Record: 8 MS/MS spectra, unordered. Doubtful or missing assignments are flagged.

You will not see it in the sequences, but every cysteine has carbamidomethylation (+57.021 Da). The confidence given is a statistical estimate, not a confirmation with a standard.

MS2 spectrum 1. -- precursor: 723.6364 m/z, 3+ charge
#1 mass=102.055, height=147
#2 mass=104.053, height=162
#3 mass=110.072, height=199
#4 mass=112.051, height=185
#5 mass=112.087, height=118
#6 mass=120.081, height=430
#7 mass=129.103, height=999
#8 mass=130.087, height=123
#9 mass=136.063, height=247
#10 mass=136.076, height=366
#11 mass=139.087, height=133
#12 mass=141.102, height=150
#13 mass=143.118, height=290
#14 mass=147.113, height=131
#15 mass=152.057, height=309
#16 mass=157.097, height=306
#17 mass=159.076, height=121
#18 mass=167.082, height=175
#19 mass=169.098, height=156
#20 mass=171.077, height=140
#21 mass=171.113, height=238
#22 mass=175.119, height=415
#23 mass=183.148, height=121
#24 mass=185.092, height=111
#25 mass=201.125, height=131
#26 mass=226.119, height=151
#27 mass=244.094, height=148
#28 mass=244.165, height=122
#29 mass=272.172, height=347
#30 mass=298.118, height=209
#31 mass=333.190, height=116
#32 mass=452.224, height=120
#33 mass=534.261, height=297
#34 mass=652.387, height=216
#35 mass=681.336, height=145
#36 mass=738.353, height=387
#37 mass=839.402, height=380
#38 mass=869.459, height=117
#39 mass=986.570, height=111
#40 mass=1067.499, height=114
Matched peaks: 102.055: immonium E, 104.053: immonium M, 112.087: immonium R-NH3, 120.081: immonium F, 129.103: a2, 136.076: immonium Y, 139.087: b2-H2O, 157.097: b2, 159.076: int TG, 167.082: int PS-H2O, 175.119: y1, 185.092: int PS, 226.119: b3-H2O, 244.094: int GGE, 333.190: y3, 534.261: y5, 681.336: y6, 738.353: y7, 839.402: y8, 1067.499: y10
ID: GVSTGGEYPSS[Phospho]PMTGFSNTGR
ID confidence: 55%
Other possibilities: GVSTGGEYPS[Phospho]SPMTGFSNTGR, 20%; GVS[Phospho]TGGEYPSSPMTGFSNTGR, 10%
The peaks do not settle the modification site.

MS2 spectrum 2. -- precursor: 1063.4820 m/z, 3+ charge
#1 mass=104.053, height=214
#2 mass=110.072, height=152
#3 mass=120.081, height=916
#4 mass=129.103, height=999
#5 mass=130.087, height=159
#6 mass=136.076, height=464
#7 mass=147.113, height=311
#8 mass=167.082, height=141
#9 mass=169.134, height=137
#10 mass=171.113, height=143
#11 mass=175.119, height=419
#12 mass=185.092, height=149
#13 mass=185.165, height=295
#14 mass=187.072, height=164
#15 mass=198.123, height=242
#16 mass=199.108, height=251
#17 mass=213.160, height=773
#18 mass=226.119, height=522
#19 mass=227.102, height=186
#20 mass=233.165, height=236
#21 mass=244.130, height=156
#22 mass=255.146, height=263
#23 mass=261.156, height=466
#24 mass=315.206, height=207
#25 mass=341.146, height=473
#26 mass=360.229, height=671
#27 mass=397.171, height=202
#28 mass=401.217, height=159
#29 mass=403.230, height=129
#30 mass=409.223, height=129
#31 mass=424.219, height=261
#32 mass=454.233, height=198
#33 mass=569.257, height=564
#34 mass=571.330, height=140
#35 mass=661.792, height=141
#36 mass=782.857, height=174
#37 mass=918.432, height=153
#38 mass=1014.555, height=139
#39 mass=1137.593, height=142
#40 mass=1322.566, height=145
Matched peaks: 120.081: immonium F, 129.103: y1-H2O, 130.087: y1-NH3, 136.076: immonium Y, 147.113: y1, 171.113: int PT-CO, 185.165: a2, 187.072: int EG, 198.123: int PQ-CO, 199.108: int PT, 213.160: b2, 226.119: int PQ, 227.102: int EP, 244.130: y2-NH3, 261.156: y2, 341.146: int PQD, 360.229: b3, 424.219: y3, 454.233: int IPQD, 569.257: int PQDID, 661.792: y11++, 1322.566: y11
ID: LVFIPQDIDPS[Phospho]FPTSEPEDEGEELYNK
ID confidence: 25%
Other possibilities: LVFIPQDIDPSFPTS[Phospho]EPEDEGEELYNK, 20%; LVFIPQDIDPSFPT[Phospho]SEPEDEGEELYNK, 10%
The peaks do not settle the modification site.

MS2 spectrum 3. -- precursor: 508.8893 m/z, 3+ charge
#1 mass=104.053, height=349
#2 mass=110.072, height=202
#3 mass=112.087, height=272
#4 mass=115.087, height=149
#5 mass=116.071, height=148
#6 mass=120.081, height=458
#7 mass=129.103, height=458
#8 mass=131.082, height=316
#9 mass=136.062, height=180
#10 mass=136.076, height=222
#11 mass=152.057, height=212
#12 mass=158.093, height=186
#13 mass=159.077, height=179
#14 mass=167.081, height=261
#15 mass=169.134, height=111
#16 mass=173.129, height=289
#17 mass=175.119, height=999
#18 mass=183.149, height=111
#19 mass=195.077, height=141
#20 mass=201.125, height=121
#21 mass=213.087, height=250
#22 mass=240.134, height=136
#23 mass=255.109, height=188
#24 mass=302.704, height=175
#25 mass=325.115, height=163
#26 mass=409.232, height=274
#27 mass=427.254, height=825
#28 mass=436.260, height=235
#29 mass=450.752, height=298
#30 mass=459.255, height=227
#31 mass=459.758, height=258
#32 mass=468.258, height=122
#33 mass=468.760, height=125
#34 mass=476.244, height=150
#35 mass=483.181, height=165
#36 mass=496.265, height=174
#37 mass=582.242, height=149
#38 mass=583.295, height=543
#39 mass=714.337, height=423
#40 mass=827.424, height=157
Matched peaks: 104.053: immonium M, 110.072: immonium H, 112.087: immonium R-NH3, 131.082: a2, 158.093: y1-NH3, 159.077: b2, 175.119: y1, 409.232: y3, 496.265: y4, 583.295: y5, 714.337: y6, 827.424: y7
ID: SAS[Phospho]DGTVLMSSPHR
ID confidence: 70%
Other possibilities: SASDGT[Phospho]VLMSSPHR, 15%; S[Phospho]ASDGTVLMSSPHR, 10%
The peaks do not settle the modification site.

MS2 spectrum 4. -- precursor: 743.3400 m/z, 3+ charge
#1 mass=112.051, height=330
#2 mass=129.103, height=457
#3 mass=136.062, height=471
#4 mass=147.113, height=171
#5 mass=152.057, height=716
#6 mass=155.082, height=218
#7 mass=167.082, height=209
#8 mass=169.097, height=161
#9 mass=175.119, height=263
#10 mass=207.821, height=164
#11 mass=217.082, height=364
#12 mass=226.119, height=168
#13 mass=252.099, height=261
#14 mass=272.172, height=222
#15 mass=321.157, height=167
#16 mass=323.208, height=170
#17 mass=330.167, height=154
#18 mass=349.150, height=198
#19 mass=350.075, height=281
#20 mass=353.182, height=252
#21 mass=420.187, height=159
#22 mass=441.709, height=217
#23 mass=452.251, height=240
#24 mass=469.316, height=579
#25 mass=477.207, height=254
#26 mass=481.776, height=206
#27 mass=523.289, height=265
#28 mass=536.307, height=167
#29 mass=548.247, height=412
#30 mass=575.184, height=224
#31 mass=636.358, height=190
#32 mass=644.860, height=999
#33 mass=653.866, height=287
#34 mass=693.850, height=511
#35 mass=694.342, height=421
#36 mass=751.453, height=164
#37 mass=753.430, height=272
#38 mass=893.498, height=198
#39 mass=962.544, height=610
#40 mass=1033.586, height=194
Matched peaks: 129.103: y1-H2O, 147.113: y1, 226.119: int PAG, 323.208: int PPK, 350.075: b3-H3PO4, 353.182: int PPTG, 452.251: int PPTGV, 469.316: y4, 481.776: y9++, 523.289: int PPTGVA, 575.184: b6-H3PO4, 751.453: y7, 962.544: y9, 1033.586: y10
ID: [Acetyl]-S[Phospho]AS[Phospho]PAGAPPTGVAPNGPQPPKK
ID confidence: 90%
Other possibilities: none
PTMs: acetylation on the N-terminus, phosphorylation on S1 and phosphorylation on S3
Explained intensity: 33%

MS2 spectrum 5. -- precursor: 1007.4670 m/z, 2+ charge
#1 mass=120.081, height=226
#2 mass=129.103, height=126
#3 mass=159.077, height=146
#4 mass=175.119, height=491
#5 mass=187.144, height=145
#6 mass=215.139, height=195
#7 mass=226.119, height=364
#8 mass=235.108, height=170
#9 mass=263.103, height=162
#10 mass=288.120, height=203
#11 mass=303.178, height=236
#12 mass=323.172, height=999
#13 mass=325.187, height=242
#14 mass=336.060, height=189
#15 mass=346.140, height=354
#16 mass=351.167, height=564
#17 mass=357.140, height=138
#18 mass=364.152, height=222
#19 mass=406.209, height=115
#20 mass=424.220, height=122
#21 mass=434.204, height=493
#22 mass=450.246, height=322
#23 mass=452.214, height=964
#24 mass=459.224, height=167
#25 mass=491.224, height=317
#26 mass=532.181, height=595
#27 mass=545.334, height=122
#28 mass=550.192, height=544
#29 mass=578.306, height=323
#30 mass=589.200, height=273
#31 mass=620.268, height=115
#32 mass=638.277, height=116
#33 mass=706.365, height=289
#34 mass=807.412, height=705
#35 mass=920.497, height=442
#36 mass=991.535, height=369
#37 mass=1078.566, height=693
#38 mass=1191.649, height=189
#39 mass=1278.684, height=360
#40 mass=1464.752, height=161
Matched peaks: 120.081: immonium F, 159.077: int TG, 175.119: y1, 187.144: int LT-CO, 215.139: int LT, 288.120: int TGE, 303.178: y2, 336.060: b3, 351.167: b4-H3PO4, 450.246: y3, 452.214: b5-H3PO4, 532.181: b5-H2O, 550.192: b5, 578.306: y4, 589.200: b6-H2O, 638.277: b7-H3PO4, 706.365: y5, 807.412: y6, 920.497: y7, 991.535: y8, 1078.566: y9, 1191.649: y10, 1278.684: y11, 1464.752: y13
ID: [Gln->pyro-Glu]-QGS[Phospho]LTGESLSALTQQFQR
ID confidence: 98%
Other possibilities: none
PTMs: cyclisation to pyroglutamate on the N-terminus and phosphorylation on S3
Explained intensity: 67%

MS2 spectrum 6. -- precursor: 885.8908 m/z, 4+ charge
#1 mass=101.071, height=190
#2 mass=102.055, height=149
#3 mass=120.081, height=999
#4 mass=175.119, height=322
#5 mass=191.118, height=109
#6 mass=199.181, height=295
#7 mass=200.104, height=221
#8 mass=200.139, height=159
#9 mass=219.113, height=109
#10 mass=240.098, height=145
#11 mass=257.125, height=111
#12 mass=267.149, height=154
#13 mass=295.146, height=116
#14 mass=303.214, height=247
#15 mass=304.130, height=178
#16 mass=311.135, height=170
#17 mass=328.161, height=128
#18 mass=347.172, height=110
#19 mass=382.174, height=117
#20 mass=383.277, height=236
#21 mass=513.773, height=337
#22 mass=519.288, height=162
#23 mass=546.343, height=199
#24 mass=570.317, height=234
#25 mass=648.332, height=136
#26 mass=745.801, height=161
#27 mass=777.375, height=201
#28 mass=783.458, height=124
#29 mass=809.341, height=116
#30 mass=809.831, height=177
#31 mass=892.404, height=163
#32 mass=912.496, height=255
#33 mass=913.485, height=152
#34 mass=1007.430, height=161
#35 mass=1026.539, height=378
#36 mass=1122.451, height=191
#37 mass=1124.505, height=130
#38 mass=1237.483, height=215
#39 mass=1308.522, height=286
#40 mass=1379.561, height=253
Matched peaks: 101.071: immonium Q, 102.055: immonium E, 120.081: immonium F, 175.119: y1, 191.118: int FA-CO, 199.181: a2, 200.104: int AQ, 219.113: int FA, 257.125: int QQ, 267.149: int FF-CO, 295.146: int FF, 303.214: y2, 328.161: int AQQ, 347.172: int FAQ, 382.174: int SFF, 383.277: b3, 513.773: b9-H3PO4++, 519.288: y4, 546.343: b4, 570.317: b10-H3PO4++, 648.332: y5, 745.801: y13-NH3++, 777.375: y6, 783.458: b7-H3PO4, 809.341: y14-H2O++, 809.831: y14-NH3++, 892.404: y7, 912.496: b8-H3PO4, 1007.430: y8, 1026.539: b9-H3PO4, 1122.451: y9, 1124.505: b9, 1237.483: y10, 1308.522: y11, 1379.561: y12
ID: LIRYPS[Phospho]AENLESSFFAQQAADDDDEESEKR
ID confidence: 99%
Other possibilities: none
PTMs: phosphorylation on S6
Explained intensity: 90%

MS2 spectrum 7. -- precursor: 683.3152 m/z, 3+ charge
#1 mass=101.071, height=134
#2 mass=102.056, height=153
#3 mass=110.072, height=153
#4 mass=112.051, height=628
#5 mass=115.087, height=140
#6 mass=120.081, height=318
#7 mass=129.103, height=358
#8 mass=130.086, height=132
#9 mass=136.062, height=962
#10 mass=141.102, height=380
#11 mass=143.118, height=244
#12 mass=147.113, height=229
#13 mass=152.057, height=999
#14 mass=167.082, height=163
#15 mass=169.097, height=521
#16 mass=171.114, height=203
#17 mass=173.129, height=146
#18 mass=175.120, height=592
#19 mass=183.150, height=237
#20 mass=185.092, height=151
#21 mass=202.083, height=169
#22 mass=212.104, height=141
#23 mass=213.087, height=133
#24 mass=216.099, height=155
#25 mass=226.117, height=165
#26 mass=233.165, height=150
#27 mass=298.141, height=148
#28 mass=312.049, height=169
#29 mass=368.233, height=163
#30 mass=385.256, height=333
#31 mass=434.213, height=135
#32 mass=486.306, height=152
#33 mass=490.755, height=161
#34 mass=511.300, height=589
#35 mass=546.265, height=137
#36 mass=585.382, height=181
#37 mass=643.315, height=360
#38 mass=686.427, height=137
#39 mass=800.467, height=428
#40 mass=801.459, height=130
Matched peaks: 101.071: immonium Q, 175.120: y1, 368.233: y3-NH3, 385.256: y3, 585.382: y5, 686.427: y6, 800.467: y7
ID: RSS[Phospho]TGVDGQT[Phospho]VNTTVPIR
ID confidence: 20%
Other possibilities: RS[Phospho]STGVDGQT[Phospho]VNTTVPIR, 20%; RSST[Phospho]GVDGQT[Phospho]VNTTVPIR, 15%; RS[Phospho]S[Phospho]TGVDGQTVNTTVPIR, 15%
The peaks do not settle the modification site.

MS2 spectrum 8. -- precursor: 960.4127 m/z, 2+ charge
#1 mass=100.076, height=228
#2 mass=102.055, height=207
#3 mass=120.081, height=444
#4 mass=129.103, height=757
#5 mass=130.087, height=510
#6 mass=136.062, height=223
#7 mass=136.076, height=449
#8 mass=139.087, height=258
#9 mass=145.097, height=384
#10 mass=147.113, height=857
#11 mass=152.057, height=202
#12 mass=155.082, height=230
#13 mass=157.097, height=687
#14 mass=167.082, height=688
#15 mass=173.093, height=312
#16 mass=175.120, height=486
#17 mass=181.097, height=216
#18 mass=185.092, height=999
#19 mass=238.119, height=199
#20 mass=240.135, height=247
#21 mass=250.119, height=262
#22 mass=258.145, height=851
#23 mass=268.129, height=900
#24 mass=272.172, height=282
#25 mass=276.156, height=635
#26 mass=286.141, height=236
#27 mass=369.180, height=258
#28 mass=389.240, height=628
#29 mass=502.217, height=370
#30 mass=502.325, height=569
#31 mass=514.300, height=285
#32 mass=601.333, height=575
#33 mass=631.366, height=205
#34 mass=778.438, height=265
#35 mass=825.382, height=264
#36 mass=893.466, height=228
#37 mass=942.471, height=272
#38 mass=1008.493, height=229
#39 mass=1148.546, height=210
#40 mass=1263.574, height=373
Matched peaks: 102.055: immonium E, 120.081: immonium F, 129.103: y1-H2O, 130.087: y1-NH3, 145.097: a2, 147.113: y1, 155.082: b2-H2O, 157.097: int PS-CO, 167.082: int PS-H2O, 173.093: b2, 185.092: int PS, 258.145: y2-H2O, 268.129: int TPS-H2O, 276.156: y2, 286.141: int TPS, 389.240: y3, 502.217: int PSTTD, 502.325: y4, 631.366: y5, 778.438: y6, 825.382: y15-H3PO4++, 893.466: y7, 1008.493: y8, 1148.546: y10-H3PO4, 1263.574: y11-H3PO4
ID: ATPSTTDS[Phospho]ADDFELLEK
ID confidence: 98%
Other possibilities: none
PTMs: phosphorylation on S8
Explained intensity: 73%

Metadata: This sample is of Neurospora crassa origin. The sample was digested using trypsin. The mass spectrometer used for acquisition was Q Exactive.